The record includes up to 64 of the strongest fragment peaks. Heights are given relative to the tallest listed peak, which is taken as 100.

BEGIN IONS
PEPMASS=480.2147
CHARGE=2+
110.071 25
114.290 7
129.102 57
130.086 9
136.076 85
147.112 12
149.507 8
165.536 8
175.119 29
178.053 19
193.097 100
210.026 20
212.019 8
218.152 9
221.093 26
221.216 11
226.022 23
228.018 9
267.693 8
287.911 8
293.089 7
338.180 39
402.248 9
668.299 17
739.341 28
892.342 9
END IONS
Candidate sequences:
1. GYANTDYR, probability 0.95
Modified residues: none
Formula: C41H58N12O15
Share of listed intensity explained: 55%
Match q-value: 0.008
Residues the ladder does not order: G1-Y2, N4-D6
Annotation: Y immonium at 136.076; y1 at 175.119; a2 at 193.097; b2 at 221.093; y2 at 338.180; y5 at 668.299; y6 at 739.341

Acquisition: Digestion of the proteins employed trypsin. Mass spectrometer used: Orbitrap Fusion. Fragments with a clear isotope pattern were recalculated as singly charged ions.